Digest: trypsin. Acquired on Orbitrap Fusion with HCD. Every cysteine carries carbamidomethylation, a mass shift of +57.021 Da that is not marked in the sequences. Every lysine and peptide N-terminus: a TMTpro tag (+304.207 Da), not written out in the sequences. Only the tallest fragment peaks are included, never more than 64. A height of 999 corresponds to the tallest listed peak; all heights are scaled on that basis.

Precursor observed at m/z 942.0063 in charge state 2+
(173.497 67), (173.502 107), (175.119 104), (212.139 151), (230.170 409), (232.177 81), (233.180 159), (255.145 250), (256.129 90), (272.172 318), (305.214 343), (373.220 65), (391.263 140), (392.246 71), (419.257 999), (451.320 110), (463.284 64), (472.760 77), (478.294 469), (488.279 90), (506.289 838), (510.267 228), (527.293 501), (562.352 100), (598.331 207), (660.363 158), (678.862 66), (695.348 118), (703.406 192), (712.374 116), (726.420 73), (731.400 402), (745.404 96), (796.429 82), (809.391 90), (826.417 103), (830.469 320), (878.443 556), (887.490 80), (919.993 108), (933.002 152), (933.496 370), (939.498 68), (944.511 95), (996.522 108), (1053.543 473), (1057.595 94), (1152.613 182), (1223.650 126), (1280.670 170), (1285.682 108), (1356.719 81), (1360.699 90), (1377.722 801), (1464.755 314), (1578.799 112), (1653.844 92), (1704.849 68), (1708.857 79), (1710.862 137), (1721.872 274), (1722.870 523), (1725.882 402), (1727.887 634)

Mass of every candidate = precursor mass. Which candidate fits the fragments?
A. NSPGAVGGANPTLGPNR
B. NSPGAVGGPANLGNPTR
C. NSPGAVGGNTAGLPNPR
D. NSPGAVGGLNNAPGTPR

D; NSPGAVGGLNNAPGTPR.

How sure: high, 99%
Labelled peaks:
175.12 → y(1)
255.15 → y(2)-NH3
256.13 → int. PGT
272.17 → y(2)
305.21 → tag ion
373.22 → y(3)
391.26 → a(1)
419.26 → b(1)
478.29 → a(2)
488.28 → b(2)-H2O
506.29 → b(2)
510.27 → y(5)-NH3
527.29 → y(5)
598.33 → y(6)
660.36 → b(4)
695.35 → y(7)-NH3
703.41 → a(5)
712.37 → y(7)
731.40 → b(5)
809.39 → y(8)-NH3
826.42 → y(8)
830.47 → b(6)
887.49 → b(7)
933.00 → precursor-H2O++
933.50 → precursor-NH3++
939.50 → y(9)
944.51 → b(8)
996.52 → y(10)
1053.54 → y(11)
1057.60 → b(9)
1152.61 → y(12)
1223.65 → y(13)
1280.67 → y(14)
1285.68 → b(11)
1356.72 → b(12)
1360.70 → y(15)-NH3
1377.72 → y(15)
1464.76 → y(16)